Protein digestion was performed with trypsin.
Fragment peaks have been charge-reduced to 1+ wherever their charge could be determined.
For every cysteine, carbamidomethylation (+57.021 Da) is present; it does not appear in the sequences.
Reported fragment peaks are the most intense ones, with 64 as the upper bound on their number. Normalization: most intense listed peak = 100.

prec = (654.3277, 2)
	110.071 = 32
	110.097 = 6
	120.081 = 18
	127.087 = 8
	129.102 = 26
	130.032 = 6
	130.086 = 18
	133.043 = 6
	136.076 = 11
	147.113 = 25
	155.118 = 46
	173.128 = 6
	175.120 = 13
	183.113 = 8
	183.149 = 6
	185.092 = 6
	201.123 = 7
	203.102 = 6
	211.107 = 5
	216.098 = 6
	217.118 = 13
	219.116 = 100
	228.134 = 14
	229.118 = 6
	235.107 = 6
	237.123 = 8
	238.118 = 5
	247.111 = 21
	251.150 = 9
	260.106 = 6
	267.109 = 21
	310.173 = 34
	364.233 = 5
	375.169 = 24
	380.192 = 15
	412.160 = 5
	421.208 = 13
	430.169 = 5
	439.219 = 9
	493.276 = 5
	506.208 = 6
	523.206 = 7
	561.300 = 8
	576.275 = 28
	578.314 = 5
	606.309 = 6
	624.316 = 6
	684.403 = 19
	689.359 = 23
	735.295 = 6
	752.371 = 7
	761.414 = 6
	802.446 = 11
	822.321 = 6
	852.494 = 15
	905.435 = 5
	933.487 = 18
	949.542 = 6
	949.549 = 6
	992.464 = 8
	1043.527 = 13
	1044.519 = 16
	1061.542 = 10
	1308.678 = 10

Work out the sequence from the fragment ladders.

Precursor m/z 654.3277 at 2+ works out to 1306.641 Da neutral mass.

Reading the y ions from the C-terminus, with water plus a proton (19.018) as the start:
y1 147.113: +128.095 = K
y2 310.173: +163.060 = Y
y3 439.219: +129.046 = E
y4 576.275: +137.056 = H
y5 689.359: +113.084 = L/I
y6 802.446: +113.087 = L/I
y7 933.487: +131.041 = M
y8 1061.542: +128.055 = Q
Remainder from the last y ion to MH+: 246.11 = possibly M(+15.99) + V

b ladder as read from the N-terminus, with a proton (1.007) as the base:
b2 247.111: +246.104 = possibly M(+15.99) + V
b3 375.169: +128.058 = Q
b4 506.208: +131.039 = M

Partial sequence: [246.104]QMLLHEYK. Mass does not tell L from I, so L stands for either.

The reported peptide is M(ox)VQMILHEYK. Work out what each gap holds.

The gap of 246.104 is M(ox)V, calculated 246.104.
Whole peptide: calculated 1306.641 Da, measured 1306.641.

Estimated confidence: very strong, 99%
What each peak is:
y1 +K 147.113
y2 +Y 310.173
y3 +E 439.219
y4 +H 576.275
y5 +L 689.359
y6 +I 802.446
y7 +M 933.487
y8 +Q 1061.542
b2 +M(ox)V 247.111
b3 +Q 375.169
b4 +M 506.208
y1-H2O 129.102
y1-NH3 130.086
y3-H2O 421.208
y8-H2O 1043.527
y8-NH3 1044.519
b2-CH4SO 183.113
a2 219.116
int(VQ) 228.134
int(LH) 251.150
int(QM) 260.106
int(HE) 267.109
int(ILH) 364.233
int(LHE) 380.192
int(HEY-H2O) 412.160
int(HEY) 430.169
int(ILHE) 493.276
imm(H) 110.071
imm(Y) 136.076